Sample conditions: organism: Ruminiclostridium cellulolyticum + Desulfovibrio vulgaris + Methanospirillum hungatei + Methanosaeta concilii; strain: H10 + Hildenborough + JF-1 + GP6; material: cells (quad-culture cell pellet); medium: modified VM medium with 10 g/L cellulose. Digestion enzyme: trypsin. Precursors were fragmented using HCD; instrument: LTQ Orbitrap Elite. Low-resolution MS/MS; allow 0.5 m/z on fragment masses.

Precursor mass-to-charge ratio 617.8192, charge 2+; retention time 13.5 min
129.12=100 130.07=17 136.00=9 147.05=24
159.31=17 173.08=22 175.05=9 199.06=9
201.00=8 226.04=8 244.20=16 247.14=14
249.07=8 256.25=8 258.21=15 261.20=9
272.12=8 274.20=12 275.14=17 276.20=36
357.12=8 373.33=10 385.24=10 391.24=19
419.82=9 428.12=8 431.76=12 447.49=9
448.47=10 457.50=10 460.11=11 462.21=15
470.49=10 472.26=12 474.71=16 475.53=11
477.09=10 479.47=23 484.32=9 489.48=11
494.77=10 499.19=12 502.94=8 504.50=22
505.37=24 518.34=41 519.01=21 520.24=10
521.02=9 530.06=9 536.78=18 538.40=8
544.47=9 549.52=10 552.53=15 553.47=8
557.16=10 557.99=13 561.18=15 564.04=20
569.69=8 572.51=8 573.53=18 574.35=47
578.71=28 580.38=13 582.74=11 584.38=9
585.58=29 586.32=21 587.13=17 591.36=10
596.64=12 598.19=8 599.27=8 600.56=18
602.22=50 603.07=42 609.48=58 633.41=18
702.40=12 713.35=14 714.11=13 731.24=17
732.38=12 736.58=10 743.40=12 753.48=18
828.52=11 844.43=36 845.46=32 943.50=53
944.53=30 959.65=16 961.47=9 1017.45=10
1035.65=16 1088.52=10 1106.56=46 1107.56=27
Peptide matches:
- KYVIEPNDEK	0.99
PTMs: none; Elemental formula: C55H87N13O19; Theoretical neutral mass: 1233.6241 Da; Precursor error: -0.2 ppm; Bond coverage: 8 of 9; Protein: Extracellular solute-binding protein family 1 (Ccel_2112, B8I424); Protein positions: 298-307; Order taken from the database: N7-D8
Fragment annotation: 147.05 = y1; 276.20 = y2; 505.37 = y4; 602.22 = y5; 731.24 = y6; 844.43 = y7; 943.50 = y8; 1106.56 = y9; 633.41 = b5; 1088.52 = b9; 129.12 = y1-H2O; 258.21 = y2-H2O; 274.20 = b2-H2O; 275.14 = b2-NH3; 391.24 = y3 or b3; 713.35 = y6-H2O or b6-NH3; 136.00 = imm. Y; 944.53 = y8 isotope; 1107.56 = y9 isotope